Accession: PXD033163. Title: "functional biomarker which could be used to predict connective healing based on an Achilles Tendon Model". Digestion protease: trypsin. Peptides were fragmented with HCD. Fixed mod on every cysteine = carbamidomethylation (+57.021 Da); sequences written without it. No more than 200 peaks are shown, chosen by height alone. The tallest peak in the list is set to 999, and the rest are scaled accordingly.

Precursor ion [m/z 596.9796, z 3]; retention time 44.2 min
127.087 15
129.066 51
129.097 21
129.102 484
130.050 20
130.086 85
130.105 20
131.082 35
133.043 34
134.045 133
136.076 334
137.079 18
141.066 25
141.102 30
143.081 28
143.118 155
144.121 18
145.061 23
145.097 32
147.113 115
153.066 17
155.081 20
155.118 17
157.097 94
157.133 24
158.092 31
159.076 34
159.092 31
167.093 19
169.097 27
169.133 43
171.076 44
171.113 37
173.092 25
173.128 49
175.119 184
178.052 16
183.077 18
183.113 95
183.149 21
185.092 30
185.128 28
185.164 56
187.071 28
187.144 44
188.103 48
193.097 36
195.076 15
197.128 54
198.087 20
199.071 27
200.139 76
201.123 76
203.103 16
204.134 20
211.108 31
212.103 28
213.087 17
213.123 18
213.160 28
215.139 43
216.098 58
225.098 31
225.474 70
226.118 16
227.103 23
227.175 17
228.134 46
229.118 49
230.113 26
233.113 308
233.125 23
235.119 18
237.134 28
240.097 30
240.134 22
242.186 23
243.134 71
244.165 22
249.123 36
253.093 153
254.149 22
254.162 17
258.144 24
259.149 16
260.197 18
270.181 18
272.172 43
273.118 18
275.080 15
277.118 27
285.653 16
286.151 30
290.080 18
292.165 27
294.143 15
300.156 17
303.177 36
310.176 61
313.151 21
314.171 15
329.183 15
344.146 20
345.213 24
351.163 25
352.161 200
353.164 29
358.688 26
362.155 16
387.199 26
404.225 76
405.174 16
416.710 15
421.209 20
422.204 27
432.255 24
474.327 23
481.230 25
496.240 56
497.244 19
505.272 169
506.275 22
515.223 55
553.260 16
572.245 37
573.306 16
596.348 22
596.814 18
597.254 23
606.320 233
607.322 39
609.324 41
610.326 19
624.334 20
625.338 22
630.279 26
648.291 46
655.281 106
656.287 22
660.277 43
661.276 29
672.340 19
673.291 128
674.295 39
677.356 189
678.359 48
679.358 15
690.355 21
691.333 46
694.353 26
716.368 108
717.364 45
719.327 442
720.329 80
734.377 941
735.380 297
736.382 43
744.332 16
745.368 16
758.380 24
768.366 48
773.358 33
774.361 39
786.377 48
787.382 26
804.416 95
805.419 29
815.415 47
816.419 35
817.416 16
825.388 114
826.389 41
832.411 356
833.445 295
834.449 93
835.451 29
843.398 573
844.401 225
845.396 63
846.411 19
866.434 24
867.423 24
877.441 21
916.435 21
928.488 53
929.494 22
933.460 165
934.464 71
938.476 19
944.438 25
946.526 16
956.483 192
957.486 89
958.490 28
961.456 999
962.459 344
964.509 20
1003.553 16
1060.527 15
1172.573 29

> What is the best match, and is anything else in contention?
DHVYGTLGIVGATTTQR
Match probability: 99%
Alternative assignments: none close

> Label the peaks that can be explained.
internal GA = 129.066, internal VG-CO = 129.102, internal VG-CO iso1 = 130.105, internal GT-CO = 131.082, Y immonium = 136.076, Y immonium iso1 = 137.079, internal GT-H2O = 141.066, internal LG-CO = 143.118, internal LG-CO iso1 = 144.121, internal AT-CO = 145.097, internal AT-H2O = 155.081, internal VG = 157.097, y1-NH3 = 158.092, internal GT = 159.076, internal LG = 171.113, internal AT = 173.092, y1 = 175.119, internal TT-H2O = 185.092, internal IV-CO = 185.164, internal TL-CO = 187.144, internal TL-H2O = 197.128, internal TT = 203.103, internal TQ-H2O = 212.103, internal IV = 213.160, internal TL = 215.139, a2 = 225.098, internal VGA = 228.134, internal TQ = 230.113, internal HV = 237.134, b2 = 253.093, internal GIV = 270.181, y2-NH3 = 286.151, y2 = 303.177, internal GTLG = 329.183, b3 = 352.161, b3 iso1 = 353.164, y7-H2O^2+ = 358.688, y3-NH3 = 387.199, y3 = 404.225, internal VYGT = 421.209, b8^2+ = 422.204, y4 = 505.272, y4 iso1 = 506.275, b4 = 515.223, b5 = 572.245, y5 = 606.320, y5 iso1 = 607.322, b6-H2O = 655.281, b6-H2O iso1 = 656.287, b6 = 673.291, b6 iso1 = 674.295, y6 = 677.356, y6 iso1 = 678.359, y6 iso2 = 679.358, y7-H2O = 716.368, y7 = 734.377, y7 iso1 = 735.380, y7 iso2 = 736.382, a7 = 758.380, b7-H2O = 768.366, b7 = 786.377, b7 iso1 = 787.382, b8-H2O = 825.388, b8-H2O iso1 = 826.389, y8 = 833.445, y8 iso1 = 834.449, y8 iso2 = 835.451, b8 = 843.398, b8 iso1 = 844.401, b8 iso2 = 845.396, a9 = 928.488, a9 iso1 = 929.494, b9-H2O = 938.476, y9 = 946.526, b9 = 956.483, b9 iso1 = 957.486, b9 iso2 = 958.490, y10 = 1003.553

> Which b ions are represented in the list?
b2, b3, b4, b5, b6, b7, b8 and b9.

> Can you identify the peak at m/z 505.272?
Ion y4 is the peak at m/z 505.272: the last 4 residues (TTQR), charge 1+.

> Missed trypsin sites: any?
The peptide contains none.